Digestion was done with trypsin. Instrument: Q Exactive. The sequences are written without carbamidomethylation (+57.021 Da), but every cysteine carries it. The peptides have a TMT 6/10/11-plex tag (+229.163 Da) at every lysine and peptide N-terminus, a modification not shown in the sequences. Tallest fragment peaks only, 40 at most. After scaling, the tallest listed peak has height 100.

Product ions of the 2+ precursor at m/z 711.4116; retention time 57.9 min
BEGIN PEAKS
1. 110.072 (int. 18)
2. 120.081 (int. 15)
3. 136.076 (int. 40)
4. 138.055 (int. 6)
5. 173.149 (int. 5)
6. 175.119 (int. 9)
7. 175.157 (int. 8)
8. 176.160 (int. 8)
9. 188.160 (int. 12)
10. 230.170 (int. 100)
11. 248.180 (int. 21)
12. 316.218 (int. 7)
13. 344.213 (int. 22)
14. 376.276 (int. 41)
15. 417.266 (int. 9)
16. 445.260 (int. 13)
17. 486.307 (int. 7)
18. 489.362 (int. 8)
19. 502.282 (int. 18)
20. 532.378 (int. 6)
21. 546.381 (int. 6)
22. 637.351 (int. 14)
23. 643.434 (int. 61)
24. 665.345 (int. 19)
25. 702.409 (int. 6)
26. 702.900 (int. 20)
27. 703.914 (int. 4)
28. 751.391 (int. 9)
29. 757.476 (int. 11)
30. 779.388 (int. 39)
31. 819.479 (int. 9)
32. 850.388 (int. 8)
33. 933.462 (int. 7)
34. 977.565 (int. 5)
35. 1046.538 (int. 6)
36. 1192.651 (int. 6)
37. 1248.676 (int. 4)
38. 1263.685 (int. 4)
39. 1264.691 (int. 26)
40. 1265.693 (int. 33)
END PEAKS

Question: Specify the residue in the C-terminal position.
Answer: Lysine [K].

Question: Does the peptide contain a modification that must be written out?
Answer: No, none to report.

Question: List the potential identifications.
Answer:
* NTGYNPGLK | 99%

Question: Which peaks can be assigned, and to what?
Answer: 376.28 y1 +K, 489.36 y2 +L, 546.38 y3 +G, 643.43 y4 +P, 757.48 y5 +N, 977.57 y7 +GY, 344.21 b1 +N, 445.26 b2 +T, 502.28 b3 +G, 665.35 b4 +Y, 779.39 b5 +N, 933.46 b7 +PG, 1046.54 b8 +L, 316.22 a1, 417.27 a2, 637.35 a4, 751.39 a5, 702.41 p-18^2+, 702.90 p-17^2+, 136.08 immonium Y, 230.17 intact tag

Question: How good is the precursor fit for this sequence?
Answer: Expected m/z 711.4113; deviation +0.4 ppm.

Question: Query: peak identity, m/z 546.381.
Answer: m/z 546.381, ion y3, the last 3 residues (GLK), charge 1+.

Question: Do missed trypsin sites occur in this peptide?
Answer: Missed sites: 0.